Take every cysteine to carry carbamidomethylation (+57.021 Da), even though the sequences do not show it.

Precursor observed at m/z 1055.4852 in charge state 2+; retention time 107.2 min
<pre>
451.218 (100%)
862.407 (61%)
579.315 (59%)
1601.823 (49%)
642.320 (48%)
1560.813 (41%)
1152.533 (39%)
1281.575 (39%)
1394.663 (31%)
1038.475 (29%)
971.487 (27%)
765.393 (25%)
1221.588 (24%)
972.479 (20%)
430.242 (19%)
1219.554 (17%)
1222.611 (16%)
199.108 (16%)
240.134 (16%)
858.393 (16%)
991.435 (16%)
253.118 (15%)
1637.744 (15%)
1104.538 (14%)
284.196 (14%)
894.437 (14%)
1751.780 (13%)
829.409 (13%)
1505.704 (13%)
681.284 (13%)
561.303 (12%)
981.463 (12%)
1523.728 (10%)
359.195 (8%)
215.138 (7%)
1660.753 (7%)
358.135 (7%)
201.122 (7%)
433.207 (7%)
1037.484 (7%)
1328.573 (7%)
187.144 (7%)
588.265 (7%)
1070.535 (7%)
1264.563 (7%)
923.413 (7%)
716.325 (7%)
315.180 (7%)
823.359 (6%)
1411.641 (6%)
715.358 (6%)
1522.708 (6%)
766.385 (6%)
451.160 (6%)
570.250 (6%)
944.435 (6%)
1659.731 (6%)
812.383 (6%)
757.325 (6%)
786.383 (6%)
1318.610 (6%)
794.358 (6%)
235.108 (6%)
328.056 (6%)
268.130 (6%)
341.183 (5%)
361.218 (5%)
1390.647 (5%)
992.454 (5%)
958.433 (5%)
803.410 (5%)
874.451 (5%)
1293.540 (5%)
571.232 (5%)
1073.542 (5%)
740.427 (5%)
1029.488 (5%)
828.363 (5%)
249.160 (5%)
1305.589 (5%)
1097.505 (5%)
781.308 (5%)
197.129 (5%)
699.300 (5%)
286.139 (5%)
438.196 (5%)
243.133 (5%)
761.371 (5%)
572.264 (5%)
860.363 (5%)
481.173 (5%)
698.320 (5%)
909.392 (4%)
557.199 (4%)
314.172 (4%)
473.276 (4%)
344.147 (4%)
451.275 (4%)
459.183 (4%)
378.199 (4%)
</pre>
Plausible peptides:
1) GSLTNDQLENGSEWKPTSF, probability 0.99
Modifications: none
Chemical formula: C91H136N24O34
Precursor mass error: -4.4 ppm
Matched intensity: 50%
From protein: ORC ubiquitin ligase 1 (OBI1, Q5W0B1)
Organism: Homo sapiens
Residues the ladder does not order: G1-T4, P16-T17, S18-F19
Interpreted peaks:
451.218 → y4
579.315 → y5
1152.533 → y10
1281.575 → y11
1394.663 → y12
1038.475 → y9
765.393 → y6
199.108 → internal PT
240.134 → b3-H2O
253.118 → y2
1637.744 → y14
894.437 → y7
1751.780 → y15
829.409 → b8
1505.704 → y13-NH3
561.303 → y5-H2O
981.463 → y8
359.195 → b4
215.138 → internal LT
358.135 → internal NDQ
201.122 → internal SL
433.207 → y4-H2O
1328.573 → b13-NH3
187.144 → internal LT-CO
588.265 → b6
1264.563 → y11-NH3
716.325 → b7
315.180 → internal WK
1522.708 → y13
570.250 → b6-H2O
1659.731 → b15
812.383 → b8-NH3
235.108 → y2-H2O
268.130 → internal PTS-H2O
341.183 → b4-H2O
958.433 → b9
571.232 → b6-NH3
197.129 → internal LT-H2O
699.300 → b7-NH3
286.139 → internal PTS
243.133 → internal LE
698.320 → b7-H2O
459.183 → internal TNDQ

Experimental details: Source species: Homo sapiens. Sample details: run type: fraction series; material: cell lysate tryptic digest; method: 2D SCX-RP UHPLC-MS/MS, long gradients; fraction: SCX 10 mM salt step. Fragmentation mode: HCD.